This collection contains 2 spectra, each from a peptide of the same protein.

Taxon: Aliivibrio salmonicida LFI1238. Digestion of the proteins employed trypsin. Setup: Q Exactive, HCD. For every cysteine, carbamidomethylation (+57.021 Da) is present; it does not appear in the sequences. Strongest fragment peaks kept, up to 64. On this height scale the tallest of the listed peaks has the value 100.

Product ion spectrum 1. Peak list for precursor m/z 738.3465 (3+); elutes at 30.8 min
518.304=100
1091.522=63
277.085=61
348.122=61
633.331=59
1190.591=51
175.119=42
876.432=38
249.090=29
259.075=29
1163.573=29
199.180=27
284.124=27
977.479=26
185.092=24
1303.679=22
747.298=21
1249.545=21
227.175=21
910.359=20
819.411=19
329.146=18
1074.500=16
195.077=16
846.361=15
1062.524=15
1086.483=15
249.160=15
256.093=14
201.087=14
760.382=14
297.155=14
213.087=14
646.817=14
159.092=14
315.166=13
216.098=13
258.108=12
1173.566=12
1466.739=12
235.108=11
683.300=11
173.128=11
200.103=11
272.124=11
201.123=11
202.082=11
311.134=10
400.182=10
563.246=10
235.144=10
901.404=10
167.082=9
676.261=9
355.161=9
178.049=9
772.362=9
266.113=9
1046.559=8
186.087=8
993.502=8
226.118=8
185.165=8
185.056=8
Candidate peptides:
* M[Oxidation]EAAGAEAYIVNTGWN[Deamidated]GTGKR (0.99)
Labelled peaks:
518.304=100 y5
1091.522=63 y10
277.085=61 b2
348.122=61 b3
633.331=59 y6
1190.591=51 y11
175.119=42 y1
876.432=38 y8
249.090=29 a2
259.075=29 b2-H2O
1163.573=29 ?
199.180=27 ?
284.124=27 b3-CH4SO
977.479=26 y9
185.092=24 ?
1303.679=22 y12
747.298=21 b8
1249.545=21 ?
227.175=21 ?
910.359=20 b9
819.411=19 y7
329.146=18 int. EAAG
1074.500=16 y10-NH3
195.077=16 ?
846.361=15 b9-CH4SO
1062.524=15 ?
1086.483=15 ?
249.160=15 ?
256.093=14 ?
201.087=14 int. EA
760.382=14 y14-H2O 2+
297.155=14 int. VNT-H2O
213.087=14 b2-CH4SO
646.817=14 ?
159.092=14 imm(W)
315.166=13 int. VNT
216.098=13 int. NT
258.108=12 int. GAE
1173.566=12 y11-NH3
1466.739=12 y13
235.108=11 int. AY
683.300=11 b8-CH4SO
173.128=11 ?
200.103=11 int. AAG
272.124=11 int. EAA
201.123=11 ?
202.082=11 ?
311.134=10 ?
400.182=10 ?
563.246=10 ?
235.144=10 ?
901.404=10 ?
167.082=9 ?
676.261=9 b7
355.161=9 b4-CH4SO
178.049=9 ?
772.362=9 ?
266.113=9 ?
1046.559=8 ?
186.087=8 ?
993.502=8 ?
226.118=8 ?
185.165=8 ?
185.056=8 ?

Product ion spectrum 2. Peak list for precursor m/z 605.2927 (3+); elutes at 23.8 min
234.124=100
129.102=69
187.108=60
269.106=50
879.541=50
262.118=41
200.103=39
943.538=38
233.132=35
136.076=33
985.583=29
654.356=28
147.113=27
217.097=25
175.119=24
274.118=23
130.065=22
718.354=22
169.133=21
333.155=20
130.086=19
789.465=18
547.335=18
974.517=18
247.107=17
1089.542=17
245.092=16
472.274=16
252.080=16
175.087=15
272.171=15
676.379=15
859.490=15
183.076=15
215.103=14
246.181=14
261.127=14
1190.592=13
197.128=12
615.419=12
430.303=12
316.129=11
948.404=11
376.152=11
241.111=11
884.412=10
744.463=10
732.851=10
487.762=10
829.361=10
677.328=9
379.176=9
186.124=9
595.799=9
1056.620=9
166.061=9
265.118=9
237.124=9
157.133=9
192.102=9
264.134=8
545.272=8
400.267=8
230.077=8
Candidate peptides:
* NFAQYTDN[Deamidated]DEGKALVK (0.99)
Labelled peaks:
234.124=100 a2
129.102=69 y1-H2O
187.108=60 ?
269.106=50 ?
879.541=50 ?
262.118=41 b2
200.103=39 ?
943.538=38 ?
233.132=35 ?
136.076=33 imm(Y)
985.583=29 ?
654.356=28 ?
147.113=27 y1
217.097=25 ?
175.119=24 ?
274.118=23 ?
130.065=22 ?
718.354=22 ?
169.133=21 ?
333.155=20 b3
130.086=19 y1-NH3
789.465=18 ?
547.335=18 ?
974.517=18 y9
247.107=17 ?
1089.542=17 y10
245.092=16 b2-NH3
472.274=16 ?
252.080=16 ?
175.087=15 ?
272.171=15 ?
676.379=15 ?
859.490=15 y8
183.076=15 ?
215.103=14 ?
246.181=14 y2
261.127=14 ?
1190.592=13 y11
197.128=12 ?
615.419=12 y6
430.303=12 y4
316.129=11 b3-NH3
948.404=11 ?
376.152=11 ?
241.111=11 ?
884.412=10 ?
744.463=10 y7
732.851=10 y13-NH3 2+
487.762=10 y9 2+
829.361=10 ?
677.328=9 y12 2+
379.176=9 ?
186.124=9 ?
595.799=9 y11 2+
1056.620=9 ?
166.061=9 ?
265.118=9 ?
237.124=9 ?
157.133=9 ?
192.102=9 ?
264.134=8 ?
545.272=8 y10 2+
400.267=8 ?
230.077=8 ?

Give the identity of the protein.
Phosphoenolpyruvate carboxykinase (ATP) (pckA, B6EGP7).

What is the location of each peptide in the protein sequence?
MEAAGAEAYIVNTGWNGTGKR (429-449), NFAQYTDNDEGKALVK (520-535).

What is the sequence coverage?
In residues: 37 of 541, or 7%.